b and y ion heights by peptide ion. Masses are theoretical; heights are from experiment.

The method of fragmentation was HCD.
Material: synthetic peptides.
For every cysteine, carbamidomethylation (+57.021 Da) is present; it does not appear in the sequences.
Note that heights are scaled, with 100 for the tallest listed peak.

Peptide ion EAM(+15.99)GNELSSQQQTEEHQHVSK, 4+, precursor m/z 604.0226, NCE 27
147.113, 5 y1
234.145, 7 y2
368.198, 3 y6²⁺
493.571, 5 y12³⁺
522.582, 9 y13³⁺
547.765, 9 y9²⁺
551.592, 9 y14³⁺
611.794, 15 y10²⁺
648.229, 30 b6
675.823, 25 y11²⁺
739.853, 17 y12²⁺
761.313, 5 b7
783.369, 34 y13²⁺
826.885, 100 y14²⁺
883.427, 8 y15²⁺

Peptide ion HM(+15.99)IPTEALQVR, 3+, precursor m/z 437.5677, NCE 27
175.119, 15 y1
201.627, 2 y3²⁺
248.123, 3 b4²⁺
258.169, 14 y4²⁺
274.187, 28 y2
285.102, 19 b2
293.687, 5 y5²⁺
298.647, 7 b5²⁺
363.168, 5 b6²⁺
398.186, 77 b3
398.687, 6 b7²⁺
402.246, 100 y3
455.229, 1 b8²⁺
457.259, 3 y8²⁺
495.238, 3 b4
515.330, 81 y4
586.367, 95 y5
596.286, 20 b5
715.410, 39 y6
725.329, 43 b6
796.366, 32 b7
816.457, 7 y7
909.450, 3 b8

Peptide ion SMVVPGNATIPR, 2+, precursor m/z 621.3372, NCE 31
175.119, 1 y1
219.080, 33 b2
272.172, 4 y2
318.148, 43 b3
385.256, 1 y3
413.233, 21 y8²⁺
417.217, 4 b4
462.767, 4 y9²⁺
486.303, 2 y4
557.341, 1 y5
671.383, 1 y6
728.405, 5 y7
825.458, 100 y8
924.526, 10 y9
1023.595, 5 y10

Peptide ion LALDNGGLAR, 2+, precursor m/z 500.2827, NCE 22
175.119, 7 y1
185.128, 89 b2
246.156, 7 y2
294.167, 1 y6²⁺
298.213, 18 b3
351.680, 1 y7²⁺
359.240, 3 y3
408.222, 90 y8²⁺
413.239, 14 b4
416.262, 11 y4
443.741, 18 y9²⁺
473.283, 26 y5
527.282, 5 b5
584.304, 1 b6
587.326, 37 y6
641.325, 1 b7
702.353, 76 y7
754.409, 1 b8
815.437, 100 y8
825.446, 2 b9
886.474, 26 y9

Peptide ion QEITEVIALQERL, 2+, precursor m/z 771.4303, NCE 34
132.102, 2 y1
258.108, 70 b2
288.203, 16 y2
371.193, 27 b3
417.246, 10 y3
472.240, 3 b4
545.304, 30 y4
601.283, 5 b5
658.388, 32 y5
700.351, 4 b6
705.883, 7 b12²⁺
729.425, 91 y6
813.435, 1 b7
842.509, 100 y7
884.472, 1 b8
941.578, 59 y8
1070.620, 41 y9
1171.668, 87 y10
1284.752, 45 y11
1413.795, 4 y12

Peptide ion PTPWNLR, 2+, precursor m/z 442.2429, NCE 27
175.119, 2 y1
199.108, 26 b2
288.203, 1 y2
294.666, 1 y4²⁺
343.193, 72 y5²⁺
393.716, 8 y6²⁺
402.246, 6 y3
588.325, 11 y4
685.378, 100 y5
786.426, 9 y6

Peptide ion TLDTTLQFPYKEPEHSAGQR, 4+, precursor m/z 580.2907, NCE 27
175.119, 2 y1
215.139, 25 b2
328.167, 4 y6²⁺
330.166, 7 b3
360.199, 1 y3
431.214, 4 b4
441.215, 7 y8²⁺
466.897, 2 y12³⁺
505.736, 1 y9²⁺
515.920, 1 y13³⁺
518.268, 8 y5
558.606, 3 y14³⁺
569.784, 1 y10²⁺
596.301, 10 y15³⁺
629.976, 11 b16³⁺
629.983, 11 y16³⁺
651.315, 2 y11²⁺
655.327, 2 y6
663.666, 17 y17³⁺
699.842, 31 y12²⁺
702.008, 100 y18³⁺
739.703, 5 y19³⁺
773.376, 20 y13²⁺
784.370, 2 y7
837.405, 11 y14²⁺
881.422, 4 y8
893.947, 4 y15²⁺
944.460, 4 b16²⁺
944.471, 4 y16²⁺
1010.465, 1 y9

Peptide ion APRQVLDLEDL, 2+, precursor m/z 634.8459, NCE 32
132.102, 21 y1
169.097, 1 b2
247.129, 42 y2
276.666, 2 b5²⁺
325.198, 3 b3
333.208, 2 b6²⁺
376.171, 4 y3
390.722, 31 b7²⁺
447.264, 7 b8²⁺
453.257, 5 b4
489.255, 2 y4
511.785, 4 b9²⁺
552.325, 20 b5
569.299, 6 b10²⁺
599.327, 1 y10²⁺
604.282, 1 y5
665.409, 36 b6
717.367, 1 y6
780.436, 100 b7
893.520, 35 b8
1022.563, 43 b9
1100.595, 1 y9
1137.590, 21 b10